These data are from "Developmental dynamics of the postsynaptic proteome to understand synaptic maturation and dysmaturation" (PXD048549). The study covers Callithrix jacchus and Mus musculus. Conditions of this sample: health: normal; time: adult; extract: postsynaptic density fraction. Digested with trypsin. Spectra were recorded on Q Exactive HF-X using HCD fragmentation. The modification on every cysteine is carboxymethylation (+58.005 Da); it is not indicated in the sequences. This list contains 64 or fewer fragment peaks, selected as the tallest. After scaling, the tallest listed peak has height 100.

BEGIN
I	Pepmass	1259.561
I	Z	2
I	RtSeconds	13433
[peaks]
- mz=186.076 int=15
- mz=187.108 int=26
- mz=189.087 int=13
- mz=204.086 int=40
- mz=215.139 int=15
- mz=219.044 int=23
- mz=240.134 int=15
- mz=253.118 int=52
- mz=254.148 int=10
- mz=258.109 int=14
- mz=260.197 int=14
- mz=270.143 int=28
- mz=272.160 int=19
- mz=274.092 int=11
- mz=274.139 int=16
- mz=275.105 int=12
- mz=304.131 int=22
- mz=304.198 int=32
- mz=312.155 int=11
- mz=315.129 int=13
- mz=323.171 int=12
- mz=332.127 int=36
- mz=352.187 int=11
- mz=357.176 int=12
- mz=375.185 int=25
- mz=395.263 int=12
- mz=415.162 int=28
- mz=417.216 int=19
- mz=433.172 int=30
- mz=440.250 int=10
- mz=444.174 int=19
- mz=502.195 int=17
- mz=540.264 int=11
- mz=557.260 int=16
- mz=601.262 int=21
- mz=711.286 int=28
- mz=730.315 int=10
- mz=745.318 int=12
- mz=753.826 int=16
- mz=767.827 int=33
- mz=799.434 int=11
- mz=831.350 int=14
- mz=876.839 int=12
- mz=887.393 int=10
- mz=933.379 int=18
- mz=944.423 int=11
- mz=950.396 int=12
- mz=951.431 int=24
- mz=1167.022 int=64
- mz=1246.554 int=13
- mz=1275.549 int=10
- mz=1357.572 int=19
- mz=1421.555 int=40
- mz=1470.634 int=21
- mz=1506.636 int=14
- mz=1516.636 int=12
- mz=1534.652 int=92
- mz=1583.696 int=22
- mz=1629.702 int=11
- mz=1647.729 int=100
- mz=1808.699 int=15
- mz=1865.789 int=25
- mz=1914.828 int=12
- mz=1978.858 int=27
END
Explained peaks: y2 (253.12) | y3 (352.19) | y5 (540.26) | b3 (315.13) | b4 (444.17) | b5 (557.26) | b12 (1421.56) | b12 2+ (711.29) | b13 (1534.65) | b13 2+ (767.83) | b14 (1647.73) | b16 (1865.79) | b16 2+ (933.38) | b17 (1978.86) | b8-H2O (950.40) | b12-CH4SO (1357.57) | b13-H2O (1516.64) | b14-H2O (1629.70) | internal GIT-H2O (254.15) | internal GIT (272.16) | internal SVS (274.14) | internal ICG (332.13) | internal TSVS (375.19) | internal CGIT (433.17)
Top hit: ADQELM(+15.99)TYSHDNIICGITSVSF
Assignment confidence: 0.90
Formula: C107H164N26O40S2
Calculated mass: 2517.1040 Da
Explained intensity: 49%
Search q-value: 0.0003
Termini: one end was not made by the enzyme
Stretches of unproven order: A1-Q3, M6-N12, C15-G16, T18-S19, S21-F22